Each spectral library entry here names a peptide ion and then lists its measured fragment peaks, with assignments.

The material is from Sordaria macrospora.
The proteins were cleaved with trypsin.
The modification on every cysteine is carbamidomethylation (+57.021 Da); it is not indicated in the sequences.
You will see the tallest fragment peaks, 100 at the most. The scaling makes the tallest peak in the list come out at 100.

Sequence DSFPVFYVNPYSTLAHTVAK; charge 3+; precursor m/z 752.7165
167.08	2	?
169.10	2	?
169.13	43	internal-PV-CO
175.07	5	a(2)
175.12	2	?
185.05	3	b(2)-H2O
197.13	32	internal-PV
199.18	3	?
201.12	3	y(2)-NH3
203.07	9	b(2)
207.11	2	?
212.10	2	internal-NP
213.09	2	?
214.12	4	internal-VN
218.15	9	y(2)
227.17	4	?
233.13	7	internal-PY-CO
235.14	5	internal-YV-CO
245.13	3	internal-FP
247.14	4	internal-VF
261.12	2	internal-PY
263.14	5	internal-YV
283.14	17	internal-FY-CO
301.79	3	?
304.13	3	?
311.14	21	internal-FY
317.22	4	y(3)
330.14	4	?
332.12	19	b(3)-H2O
344.20	26	internal-FPV
350.13	3	b(3)
375.17	3	internal-NPY
377.18	7	internal-YVN
410.21	13	internal-VFY
413.22	2	?
418.26	8	y(4)
447.19	5	b(4)
479.27	10	?
507.26	22	internal-PVFY
524.25	5	internal-FYVN
537.31	2	y(5)-H2O
555.32	14	y(5)
576.28	4	?
578.33	5	?
585.32	2	y(11)-H2O++
594.33	10	y(11)++
604.27	2	?
606.33	13	internal-PVFYV
621.30	5	?
626.36	22	y(6)
633.32	2	internal-PYSTLA
651.35	8	y(12)++
675.34	3	?
692.37	5	y(13)-NH3++
703.34	9	?
720.37	24	internal-PVFYVN
721.36	2	?
739.45	9	y(7)
741.87	2	?
770.38	2	?
781.40	4	?
792.39	2	?
817.42	2	?
840.50	16	y(8)
847.42	2	?
853.43	2	?
855.94	10	y(15)++
867.44	6	?
871.42	4	?
874.47	2	?
899.52	5	?
905.47	2	y(16)++
909.51	2	y(9)-H2O
927.53	37	y(9)
952.48	6	?
953.99	6	y(17)++
954.48	3	?
970.49	6	?
985.47	3	?
1041.54	7	?
1042.56	2	?
1043.59	3	?
1066.51	4	?
1067.50	2	?
1084.52	3	?
1090.59	15	y(10)
1155.56	4	?
1156.54	2	?
1169.63	10	y(11)-H2O
1187.64	100	y(11)
1283.65	7	?
1301.68	53	y(12)
1312.66	2	?
1400.75	17	y(13)
1420.74	2	?
1563.82	7	y(14)
1564.78	2	?
1616.98	2	?
1634.66	2	?
1710.88	6	y(15)
How sure: very strong